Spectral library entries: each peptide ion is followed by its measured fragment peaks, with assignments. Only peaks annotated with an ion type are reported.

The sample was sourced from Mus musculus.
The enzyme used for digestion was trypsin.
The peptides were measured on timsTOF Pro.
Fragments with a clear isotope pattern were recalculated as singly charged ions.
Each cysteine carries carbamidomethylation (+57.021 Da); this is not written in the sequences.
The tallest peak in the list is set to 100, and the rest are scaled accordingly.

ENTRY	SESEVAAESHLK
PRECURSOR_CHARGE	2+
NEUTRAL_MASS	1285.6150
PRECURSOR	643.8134
#;MZ;rel_int %;Annotation
1;217.083;5;b2
2;251.149;5;HL internal
3;286.098;12;b3-H2O
4;304.112;24;b3
5;387.188;5;SEVA internal
6;397.257;13;y3
7;415.144;14;b4-H2O
8;514.211;12;b10++
9;591.796;13;y11-NH3++
10;613.342;17;y5
11;684.367;59;y6
12;737.390;4;y7-H2O
13;755.404;100;y7
14;836.464;8;y8-H2O
15;854.470;49;y8
16;983.500;10;y9
17;1070.544;27;y10
How sure: 99%

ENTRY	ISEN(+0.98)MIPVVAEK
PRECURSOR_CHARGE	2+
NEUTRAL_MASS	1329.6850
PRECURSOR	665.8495
#;MZ;rel_int %;Annotation
1;276.154;8;y2
2;312.152;7;b3-H2O
3;347.194;4;y3
4;367.233;4;PVVA internal
5;446.258;13;y4
6;576.238;9;b5
7;600.302;5;y11-H2O++
8;642.382;100;y6
9;755.460;45;y7
10;886.508;17;y8
11;1001.534;53;y9
12;1130.567;7;y10
13;1199.605;5;y11-H2O
14;1200.568;4;y11-NH3
15;1217.611;28;y11
How sure: 99%